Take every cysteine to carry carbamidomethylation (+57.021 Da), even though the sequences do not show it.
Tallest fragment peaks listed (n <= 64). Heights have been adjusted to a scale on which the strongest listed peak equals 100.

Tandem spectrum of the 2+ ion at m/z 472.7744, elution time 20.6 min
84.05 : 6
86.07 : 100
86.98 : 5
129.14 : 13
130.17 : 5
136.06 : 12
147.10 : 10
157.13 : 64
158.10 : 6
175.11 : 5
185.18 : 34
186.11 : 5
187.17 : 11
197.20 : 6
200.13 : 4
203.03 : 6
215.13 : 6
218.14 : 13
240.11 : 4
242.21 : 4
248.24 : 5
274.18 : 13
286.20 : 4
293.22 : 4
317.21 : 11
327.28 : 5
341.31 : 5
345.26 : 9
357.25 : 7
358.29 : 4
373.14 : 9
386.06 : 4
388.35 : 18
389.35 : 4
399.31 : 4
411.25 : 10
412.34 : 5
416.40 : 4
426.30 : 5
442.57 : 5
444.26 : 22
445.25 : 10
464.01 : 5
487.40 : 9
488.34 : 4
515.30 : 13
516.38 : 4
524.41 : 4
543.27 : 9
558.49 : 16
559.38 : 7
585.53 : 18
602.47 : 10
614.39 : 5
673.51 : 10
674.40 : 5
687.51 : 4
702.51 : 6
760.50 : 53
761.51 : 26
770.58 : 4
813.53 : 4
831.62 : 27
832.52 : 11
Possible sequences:
1. LASDAVAVAK | near certain, 99%
Mass error: +0.4 ppm; Matched intensity: 46%; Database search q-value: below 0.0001; Protein match: Uncharacterized protein (TGME49_222350, S8GJP0); Protein positions: 211-220; Precursor neutral mass: 943.534 Da; Residues whose order the peaks leave open: none
Interpreted peaks: 129.14 y1-H2O, 147.10 y1, 157.13 a2, 185.18 b2, 200.13 y2-H2O, 218.14 y2, 317.21 y3, 388.35 y4, 389.35 y4 iso1, 487.40 y5, 488.34 y5 iso1, 558.49 y6, 559.38 y6 iso1, 673.51 y7, 674.40 y7 iso1, 760.50 y8, 761.51 y8 iso1, 813.53 y9-H2O, 831.62 y9, 832.52 y9 iso1

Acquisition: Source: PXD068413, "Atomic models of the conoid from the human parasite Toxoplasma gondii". Biological source: Toxoplasma gondii. Protease used: trypsin. The peptides were measured on Orbitrap Eclipse. Low-resolution MS/MS; allow 0.5 m/z on fragment masses.